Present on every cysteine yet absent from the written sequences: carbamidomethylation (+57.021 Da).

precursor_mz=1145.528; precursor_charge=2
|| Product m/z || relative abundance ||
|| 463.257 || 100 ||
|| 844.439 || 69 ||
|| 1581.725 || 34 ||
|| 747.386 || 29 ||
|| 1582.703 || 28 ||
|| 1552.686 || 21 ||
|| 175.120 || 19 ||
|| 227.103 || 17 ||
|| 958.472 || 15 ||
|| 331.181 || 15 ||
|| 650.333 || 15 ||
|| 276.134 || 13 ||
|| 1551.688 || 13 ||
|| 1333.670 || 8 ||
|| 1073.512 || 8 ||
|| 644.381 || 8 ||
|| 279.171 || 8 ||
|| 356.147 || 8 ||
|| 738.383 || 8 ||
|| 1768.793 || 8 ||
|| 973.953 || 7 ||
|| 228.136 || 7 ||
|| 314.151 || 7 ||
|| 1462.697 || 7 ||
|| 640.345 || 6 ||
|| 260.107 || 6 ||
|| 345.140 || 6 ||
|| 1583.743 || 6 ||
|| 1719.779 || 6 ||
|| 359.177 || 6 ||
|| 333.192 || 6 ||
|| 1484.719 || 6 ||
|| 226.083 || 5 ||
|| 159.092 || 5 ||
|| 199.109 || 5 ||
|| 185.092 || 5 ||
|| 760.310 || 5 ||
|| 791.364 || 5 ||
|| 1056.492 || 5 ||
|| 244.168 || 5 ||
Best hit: ENTPEEQEFLDNPPPGYKW (99%)
PTMs: none | Bond coverage: 10 of 18 | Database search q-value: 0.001 | From protein: DUF924-domain-containing protein (NEMVEDRAFT_v1g214160, A7SLK6) | Position in protein: 236-254 | Organism: Nematostella vectensis | Measured neutral mass: 2289.041 Da | Residues whose order the peaks leave open: E1-T3, P4-E5, E6-Q7, F9-L10, P15-Y17, K18-W19
Assignments: y7+ at 844.439; y6+ at 747.386; y8+ at 958.472; y5+ at 650.333; y11+ at 1333.670; y9+ at 1073.512; PEE internal at 356.147; y12+ at 1462.697; PPPGYK internal at 640.345; b3+ at 345.140; y14+ at 1719.779; y2+ at 333.192; b2-H2O+ at 226.083; W immonium at 159.092; y9-NH3+ at 1056.492

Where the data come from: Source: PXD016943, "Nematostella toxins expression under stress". Sample from Nematostella vectensis. Three female polyps per tube frozen in liquid nitrogen, lysed in 8 M urea/400 mM ammonium bicarbonate, centrifuged, BCA assay; 10 µg protein analysed by LC-MS/MS on Q Exactive Plus, label-free quantification, technical triplicates. The sample: material: whole polyps (3 females pooled); strain: North Carolina population; treatment: control (20 °C, normal conditions). Peptides were produced with trypsin as the protease. Ions fragmented via HCD.